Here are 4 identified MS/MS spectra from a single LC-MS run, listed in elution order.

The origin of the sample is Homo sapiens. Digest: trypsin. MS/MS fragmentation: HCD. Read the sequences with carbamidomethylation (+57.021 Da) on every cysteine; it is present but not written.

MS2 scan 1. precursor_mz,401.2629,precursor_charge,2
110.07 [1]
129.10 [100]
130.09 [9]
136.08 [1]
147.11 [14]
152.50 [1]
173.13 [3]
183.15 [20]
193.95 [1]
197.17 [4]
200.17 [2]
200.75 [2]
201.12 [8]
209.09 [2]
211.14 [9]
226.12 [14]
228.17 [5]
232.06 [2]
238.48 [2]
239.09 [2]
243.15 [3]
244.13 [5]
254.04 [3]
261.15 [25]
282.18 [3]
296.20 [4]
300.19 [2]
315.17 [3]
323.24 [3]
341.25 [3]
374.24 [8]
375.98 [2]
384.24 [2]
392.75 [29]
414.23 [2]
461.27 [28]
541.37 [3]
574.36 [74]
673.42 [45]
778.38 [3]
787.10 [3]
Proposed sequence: KVISLNK
Est. probability: 0.99
Elemental formula: C36H68N10O10; Share of listed intensity explained: 84%
Peak identities: 147.11 y1, 261.15 y2, 374.24 y3, 461.27 y4, 574.36 y5, 673.42 y6, 228.17 b2, 341.25 b3, 541.37 b5, 129.10 y1-18, 130.09 y1-17, 243.15 y2-18, 244.13 y2-17, 211.14 b2-17, 323.24 b3-18, 200.17 a2, 392.75 p-17(2+), 173.13 int. IS-28, 201.12 int. IS, 282.18 int. VIS-18, 300.19 int. VIS, 315.17 int. SLN

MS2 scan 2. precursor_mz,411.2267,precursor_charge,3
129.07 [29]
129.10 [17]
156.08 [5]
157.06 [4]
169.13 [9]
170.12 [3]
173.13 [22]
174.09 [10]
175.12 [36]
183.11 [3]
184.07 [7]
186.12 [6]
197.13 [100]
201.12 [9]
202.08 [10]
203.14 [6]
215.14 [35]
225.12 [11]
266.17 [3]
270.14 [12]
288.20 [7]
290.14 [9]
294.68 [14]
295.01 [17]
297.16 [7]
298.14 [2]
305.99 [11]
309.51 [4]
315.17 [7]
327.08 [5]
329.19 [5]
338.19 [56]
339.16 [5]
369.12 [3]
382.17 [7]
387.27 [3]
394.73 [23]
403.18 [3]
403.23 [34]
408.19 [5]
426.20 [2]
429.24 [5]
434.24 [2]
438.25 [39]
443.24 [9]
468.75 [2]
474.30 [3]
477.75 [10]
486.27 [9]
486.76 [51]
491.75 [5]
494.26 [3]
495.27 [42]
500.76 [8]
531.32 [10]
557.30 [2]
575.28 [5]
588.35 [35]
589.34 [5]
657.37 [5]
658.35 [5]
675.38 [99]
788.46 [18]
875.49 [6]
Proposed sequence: EINSLSGKLDR
Est. probability: 0.99
Elemental formula: C51H90N16O19; Share of listed intensity explained: 67%
Peak identities: 175.12 y1, 290.14 y2, 403.23 y3, 531.32 y4, 266.17 y4(2+), 588.35 y5, 294.68 y5(2+), 675.38 y6, 338.19 y6(2+), 788.46 y7, 394.73 y7(2+), 875.49 y8, 438.25 y8(2+), 495.27 y9(2+), 557.30 b5, 657.37 y6-18, 658.35 y6-17, 429.24 y8-18(2+), 486.27 y9-18(2+), 486.76 y9-17(2+), 225.12 b2-18, 339.16 b3-18, 426.20 b4-18, 215.14 a2, 173.13 int. SL-28, 174.09 int. NS-28, 183.11 int. SL-18, 184.07 int. NS-18, 186.12 int. GK, 201.12 int. SL, 202.08 int. NS, 297.16 int. INS-18, 315.17 int. INS

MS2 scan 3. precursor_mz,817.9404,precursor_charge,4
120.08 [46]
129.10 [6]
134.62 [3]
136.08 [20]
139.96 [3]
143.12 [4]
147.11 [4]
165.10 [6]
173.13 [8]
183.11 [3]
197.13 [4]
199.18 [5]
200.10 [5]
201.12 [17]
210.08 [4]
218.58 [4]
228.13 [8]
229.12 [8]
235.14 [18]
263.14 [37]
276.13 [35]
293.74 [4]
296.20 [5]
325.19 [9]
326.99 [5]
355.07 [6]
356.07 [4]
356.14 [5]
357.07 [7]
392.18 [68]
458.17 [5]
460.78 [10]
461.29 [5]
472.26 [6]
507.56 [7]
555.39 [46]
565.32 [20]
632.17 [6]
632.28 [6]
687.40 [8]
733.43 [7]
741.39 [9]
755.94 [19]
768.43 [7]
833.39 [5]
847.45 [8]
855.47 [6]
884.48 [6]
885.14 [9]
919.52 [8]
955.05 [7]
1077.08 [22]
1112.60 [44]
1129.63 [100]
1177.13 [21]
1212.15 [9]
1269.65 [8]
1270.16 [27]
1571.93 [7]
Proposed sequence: AAFQSLLDAQADEAVLDHPDLKHIDPVVLK
Est. probability: 0.90
Elemental formula: C147H234N38O46; Share of listed intensity explained: 30%
Peak identities: 147.11 y1, 555.39 y5, 460.78 y8(2+), 755.94 y13(2+), 919.52 y16(2+), 955.05 y17(2+), 1077.08 y19(2+), 1112.60 y20(2+), 1212.15 y22(2+), 1269.65 y23(2+), 884.48 y24(3+), 129.10 y1-18, 296.20 int. PVV, 120.08 immonium F

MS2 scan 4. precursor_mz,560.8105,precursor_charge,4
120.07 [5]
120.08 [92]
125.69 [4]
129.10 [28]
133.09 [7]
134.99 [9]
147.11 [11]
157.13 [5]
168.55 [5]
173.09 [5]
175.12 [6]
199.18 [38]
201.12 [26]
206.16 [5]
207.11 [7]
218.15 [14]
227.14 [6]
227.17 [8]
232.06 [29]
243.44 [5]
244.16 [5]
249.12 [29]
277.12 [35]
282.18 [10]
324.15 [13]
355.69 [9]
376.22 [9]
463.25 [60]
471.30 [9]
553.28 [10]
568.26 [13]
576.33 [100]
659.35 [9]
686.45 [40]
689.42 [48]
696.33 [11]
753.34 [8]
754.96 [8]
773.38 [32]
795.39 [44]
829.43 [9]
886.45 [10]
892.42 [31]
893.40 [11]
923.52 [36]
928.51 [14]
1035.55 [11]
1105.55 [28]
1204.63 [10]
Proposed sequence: FESGDVKATVAVLSFILSSAAK
Est. probability: 0.90
Elemental formula: C102H166N24O32; Share of listed intensity explained: 61%
Peak identities: 147.11 y1, 218.15 y2, 376.22 y4, 463.25 y5, 576.33 y6, 689.42 y7, 923.52 y9, 277.12 b2, 1105.55 b11, 553.28 b11(2+), 1204.63 b12, 659.35 b13(2+), 129.10 y1-18, 201.12 y2-17, 249.12 a2, 173.09 int. AT, 199.18 int. IL-28, 227.17 int. IL, 120.08 immonium F